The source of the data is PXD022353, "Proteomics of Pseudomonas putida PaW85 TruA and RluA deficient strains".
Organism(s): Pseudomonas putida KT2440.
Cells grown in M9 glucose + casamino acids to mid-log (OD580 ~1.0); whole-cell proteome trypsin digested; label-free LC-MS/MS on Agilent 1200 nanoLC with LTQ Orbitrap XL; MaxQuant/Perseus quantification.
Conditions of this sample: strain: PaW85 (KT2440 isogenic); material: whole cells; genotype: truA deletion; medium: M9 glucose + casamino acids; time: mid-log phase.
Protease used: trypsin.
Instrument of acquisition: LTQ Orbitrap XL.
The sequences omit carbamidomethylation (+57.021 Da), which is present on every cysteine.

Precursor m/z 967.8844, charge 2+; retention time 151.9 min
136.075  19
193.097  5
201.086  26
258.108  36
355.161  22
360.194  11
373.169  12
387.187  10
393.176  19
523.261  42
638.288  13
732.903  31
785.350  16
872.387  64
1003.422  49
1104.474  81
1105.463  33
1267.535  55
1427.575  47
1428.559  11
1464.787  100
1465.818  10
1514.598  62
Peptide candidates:
1. AEGYSCYTMSFDYGQR (99%)
Intensity explained: 67% | Bond coverage: 12 of 15 | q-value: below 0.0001 | From protein: 7-cyano-7-deazaguanine synthase (queC, Q88NI3) | Protein positions: 25-40 | Organism: Pseudomonas putida | Neutral mass: 1933.754 Da
Explained peaks:
136.075  19 imm Y
193.097  5 unassigned
201.086  26 b2+
258.108  36 b3+
355.161  22 unassigned
360.194  11 y3+
373.169  12 unassigned
387.187  10 unassigned
393.176  19 unassigned
523.261  42 y4+
638.288  13 y5+
732.903  31 unassigned
785.350  16 y6+
872.387  64 y7+
1003.422  49 y8+
1104.474  81 y9+
1105.463  33 unassigned
1267.535  55 y10+
1427.575  47 y11+
1428.559  11 unassigned
1464.787  100 unassigned
1465.818  10 unassigned
1514.598  62 y12+